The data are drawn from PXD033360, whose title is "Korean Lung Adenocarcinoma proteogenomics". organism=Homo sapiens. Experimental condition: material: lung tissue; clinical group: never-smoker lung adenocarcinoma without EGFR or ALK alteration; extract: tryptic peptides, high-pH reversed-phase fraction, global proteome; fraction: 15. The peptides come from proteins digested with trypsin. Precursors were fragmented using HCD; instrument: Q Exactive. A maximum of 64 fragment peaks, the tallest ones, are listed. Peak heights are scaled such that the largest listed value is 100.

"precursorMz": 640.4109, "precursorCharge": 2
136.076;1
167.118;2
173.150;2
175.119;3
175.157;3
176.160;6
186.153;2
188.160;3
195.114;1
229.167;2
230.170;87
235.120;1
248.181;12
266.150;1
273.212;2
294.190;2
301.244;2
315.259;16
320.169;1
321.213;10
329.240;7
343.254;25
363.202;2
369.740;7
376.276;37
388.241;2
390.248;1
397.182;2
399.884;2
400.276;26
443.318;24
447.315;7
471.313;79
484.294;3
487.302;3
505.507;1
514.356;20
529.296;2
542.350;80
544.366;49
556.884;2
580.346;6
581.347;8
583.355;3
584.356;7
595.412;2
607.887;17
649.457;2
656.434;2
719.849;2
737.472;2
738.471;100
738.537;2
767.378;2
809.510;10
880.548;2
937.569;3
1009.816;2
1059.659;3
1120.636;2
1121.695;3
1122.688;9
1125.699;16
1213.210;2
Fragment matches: y(1) = 376.276 | y(2) = 447.315 | y(3) = 544.366 | y(4) 2+ = 321.213 | y(5) = 738.471 | y(5) 2+ = 369.740 | y(6) = 809.510 | y(7) = 880.548 | y(8) = 937.569 | b(1) = 343.254 | b(2) = 400.276 | b(3) = 471.313 | b(4) = 542.350 | a(1) = 315.259 | a(3) = 443.318 | a(4) = 514.356 | internal-PP-CO = 167.118 | internal-PP = 195.114 | internal-APP = 266.150 | internal-APPP = 363.202 | intact tag = 230.170
Possible identities:
1. [TMT6plex]-LGAAPPPAK[TMT6plex], 99%
Mods: a TMT 6/10/11-plex tag on the N-terminus and a TMT 6/10/11-plex tag on K9
Theoretical neutral mass: 1278.8066 Da
Mass error: +0.5 ppm
Intensity explained: 79%
Cleavages seen: 8 of 8
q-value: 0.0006
From protein: Vacuolar protein sorting-associated protein 18 homolog (VPS18, Q9P253)
Position in protein: 902-910
Organism: Homo sapiens